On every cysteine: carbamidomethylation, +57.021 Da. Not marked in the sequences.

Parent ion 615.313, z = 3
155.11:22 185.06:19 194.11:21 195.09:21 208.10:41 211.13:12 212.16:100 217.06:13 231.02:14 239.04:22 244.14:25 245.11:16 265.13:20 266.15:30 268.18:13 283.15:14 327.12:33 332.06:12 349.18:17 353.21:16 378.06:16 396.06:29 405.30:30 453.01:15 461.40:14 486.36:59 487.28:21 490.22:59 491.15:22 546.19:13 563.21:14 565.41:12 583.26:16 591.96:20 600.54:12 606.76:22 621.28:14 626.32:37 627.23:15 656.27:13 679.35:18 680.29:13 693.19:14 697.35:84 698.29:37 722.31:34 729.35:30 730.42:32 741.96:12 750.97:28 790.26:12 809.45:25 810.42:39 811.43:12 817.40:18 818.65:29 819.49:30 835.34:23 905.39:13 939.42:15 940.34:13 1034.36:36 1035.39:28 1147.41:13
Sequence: AK[Label:13C(6)15N(2)]K[Label:13C(6)15N(2)]DDTDDEIAK[Label:13C(6)15N(2)]YDGK[Label:13C(6)15N(2)] (99%)
Modifications: a heavy SILAC label on K2, a heavy SILAC label on K3, a heavy SILAC label on K12 and a heavy SILAC label on K16; Formula: C52[13C]24H122N12[15N]8O31; Calculated mass: 1842.9153 Da; Explained intensity: 48%; From protein: Calnexin (CANX, P27824); Position in protein: 88-103; Observed mass: 1842.917 Da; Residues the ladder does not order: A1-K2, K3-D4, D5-D7
Matched peaks: y2 = 212.16; y6 = 697.35; y4 = 490.22; b2 = 208.10; y7 = 810.42; y5 = 626.32; y6 isotope = 698.29; b9 = 1034.36; y3 = 327.12; b9 isotope = 1035.39; y4 isotope = 491.15; y1 = 155.11; y2-NH3 = 195.09; y2-H2O = 194.11; y6-H2O = 679.35; y6^2+ = 349.18; y5 isotope = 627.23; y8 = 939.42; y8-H2O^2+ = 461.40; y12^2+ = 693.19; b8 = 905.39; b10 = 1147.41; y13-H2O^2+ = 741.96; b10-H2O^2+ = 565.41; b7 = 790.26; y7 isotope = 811.43

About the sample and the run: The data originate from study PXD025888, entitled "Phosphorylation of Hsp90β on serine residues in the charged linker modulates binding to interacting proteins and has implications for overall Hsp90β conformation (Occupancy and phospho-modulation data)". The sample was sourced from Homo sapiens. Spectrometer: Orbitrap Fusion. MS2 resolution: low (0.5 m/z tolerance).